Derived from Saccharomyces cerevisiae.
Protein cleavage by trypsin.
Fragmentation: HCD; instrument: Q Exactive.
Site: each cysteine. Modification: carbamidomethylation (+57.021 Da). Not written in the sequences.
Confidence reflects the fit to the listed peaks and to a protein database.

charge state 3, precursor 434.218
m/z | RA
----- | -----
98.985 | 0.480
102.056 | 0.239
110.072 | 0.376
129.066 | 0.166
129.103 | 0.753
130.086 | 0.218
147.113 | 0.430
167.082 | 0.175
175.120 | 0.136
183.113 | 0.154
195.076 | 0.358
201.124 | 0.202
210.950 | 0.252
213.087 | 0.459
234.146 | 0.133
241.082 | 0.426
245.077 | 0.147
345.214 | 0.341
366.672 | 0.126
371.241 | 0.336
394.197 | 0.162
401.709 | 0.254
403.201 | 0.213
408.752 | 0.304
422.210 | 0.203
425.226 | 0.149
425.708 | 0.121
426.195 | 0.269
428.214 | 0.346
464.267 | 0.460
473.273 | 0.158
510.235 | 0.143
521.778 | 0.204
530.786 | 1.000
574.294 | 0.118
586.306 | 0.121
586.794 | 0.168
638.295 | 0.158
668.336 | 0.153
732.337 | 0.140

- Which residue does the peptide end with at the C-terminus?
  The residue is lysine (K).

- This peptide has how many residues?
  The peptide has 11 residues.

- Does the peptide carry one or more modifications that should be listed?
  The answer is yes: cyclisation to pyroglutamate on the N-terminus.

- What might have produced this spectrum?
  (-17.03)-QEDENTKKPTK
Estimated confidence: 99%

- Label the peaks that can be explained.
  imm. E 102.06
y1-H2O 129.10
y1-NH3 130.09
y1 147.11
a2 213.09
b2 241.08
internal-ED 245.08
y3 345.21
y7++ 408.75
prec-H2O+++ 428.21
y8-H2O++ 464.27
y8++ 473.27
y9-H2O++ 521.78
y9++ 530.79
y10-H2O++ 586.31
y10-NH3++ 586.79

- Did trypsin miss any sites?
  1, namely after K7.

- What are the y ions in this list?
  y1, y3, y7, y8 and y9.

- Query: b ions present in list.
  b2.